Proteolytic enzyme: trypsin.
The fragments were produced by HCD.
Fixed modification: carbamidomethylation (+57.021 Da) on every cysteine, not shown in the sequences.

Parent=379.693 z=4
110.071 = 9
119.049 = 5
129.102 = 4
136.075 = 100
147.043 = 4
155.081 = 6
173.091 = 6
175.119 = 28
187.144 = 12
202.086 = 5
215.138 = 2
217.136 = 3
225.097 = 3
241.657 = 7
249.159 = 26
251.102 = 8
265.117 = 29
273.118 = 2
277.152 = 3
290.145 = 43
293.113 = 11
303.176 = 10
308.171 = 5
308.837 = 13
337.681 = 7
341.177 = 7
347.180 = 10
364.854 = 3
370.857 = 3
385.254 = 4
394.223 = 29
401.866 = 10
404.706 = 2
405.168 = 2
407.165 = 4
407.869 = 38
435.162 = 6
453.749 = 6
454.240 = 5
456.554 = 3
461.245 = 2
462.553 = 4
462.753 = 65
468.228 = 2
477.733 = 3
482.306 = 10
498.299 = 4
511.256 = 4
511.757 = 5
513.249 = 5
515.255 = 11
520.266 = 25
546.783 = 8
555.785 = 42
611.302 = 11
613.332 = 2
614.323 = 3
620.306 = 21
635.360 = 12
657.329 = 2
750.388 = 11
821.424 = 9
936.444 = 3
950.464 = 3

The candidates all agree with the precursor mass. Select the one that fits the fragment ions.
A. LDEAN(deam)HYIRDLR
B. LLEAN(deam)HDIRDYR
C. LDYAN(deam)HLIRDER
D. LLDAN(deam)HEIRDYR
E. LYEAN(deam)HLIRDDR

E, peptide LYEAN(deam)HLIRDDR.

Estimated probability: 0.99
Fragment matches:
175.119,y1
290.145,y2
405.168,y3
337.681,y5++
394.223,y6++
462.753,y7++
308.837,y7+++
520.266,y8++
347.180,y8+++
555.785,y9++
370.857,y9+++
620.306,y10++
468.228,y11+++
277.152,b2
273.118,y2-NH3
657.329,y5-NH3
453.749,y7-H2O++
454.240,y7-NH3++
511.256,y8-H2O++
511.757,y8-NH3++
546.783,y9-H2O++
611.302,y10-H2O++
249.159,a2
265.117,int(YE-CO)
293.113,int(YE)
498.299,int(LIRD)
110.071,immonium H
136.075,immonium Y